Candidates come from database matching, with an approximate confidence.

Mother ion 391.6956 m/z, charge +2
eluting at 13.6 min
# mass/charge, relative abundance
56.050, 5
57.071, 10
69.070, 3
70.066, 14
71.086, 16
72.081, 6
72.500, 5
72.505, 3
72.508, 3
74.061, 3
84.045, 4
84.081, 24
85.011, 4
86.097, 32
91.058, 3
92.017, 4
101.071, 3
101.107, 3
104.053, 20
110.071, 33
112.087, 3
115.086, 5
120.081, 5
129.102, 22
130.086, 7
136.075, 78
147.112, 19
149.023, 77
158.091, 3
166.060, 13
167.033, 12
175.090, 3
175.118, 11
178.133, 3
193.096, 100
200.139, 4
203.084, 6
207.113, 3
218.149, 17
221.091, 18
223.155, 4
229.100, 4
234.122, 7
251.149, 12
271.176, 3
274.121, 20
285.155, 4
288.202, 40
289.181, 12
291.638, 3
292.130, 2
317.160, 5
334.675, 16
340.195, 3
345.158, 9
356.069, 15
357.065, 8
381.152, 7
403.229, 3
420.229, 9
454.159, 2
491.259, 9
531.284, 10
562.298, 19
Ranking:
* GYAAMAAK (prob. 0.98)
Monoisotopic mass: 781.3793 Da
Explained intensity: 47%
Cleavages seen: 5 of 7
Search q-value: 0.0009
Protein: Alcohol dehydrogenase, NADP-dependent (adhC, A0A0K2GIJ3)
Location: 6-13
Observed mass: 781.377 Da
Stretches of unproven order: G1-Y2, M5-A6
Annotation:
- Imm-K-NH3, 84.08
- Imm-K, 101.11
- Imm-M, 104.05
- y(1)-H2O, 129.10
- y(1)-NH3, 130.09
- Imm-Y, 136.08
- y(1), 147.11
- a(2), 193.10
- y(2)-H2O, 200.14
- b(2)-H2O, 203.08
- y(2), 218.15
- b(2), 221.09
- y(3)-H2O, 271.18
- b(3)-H2O, 274.12
- b(3), 292.13
- b(4)-H2O, 345.16
- y(4), 420.23
- y(5), 491.26
- y(6), 562.30

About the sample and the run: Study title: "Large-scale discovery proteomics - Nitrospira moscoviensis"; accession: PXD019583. Species of origin: Nitrospira moscoviensis. Sample details: run type: fraction series; strain: M-1; genome: NZ_CP011801.1; material: cells; medium: NOB mineral salts medium with nitrite; setting: membrane bioreactor, steady state; extract: soluble protein fraction, high pH reversed-phase fractionated; fraction: high pH fraction 3. Peptides were generated by digestion with trypsin. Instrument used: Q Exactive.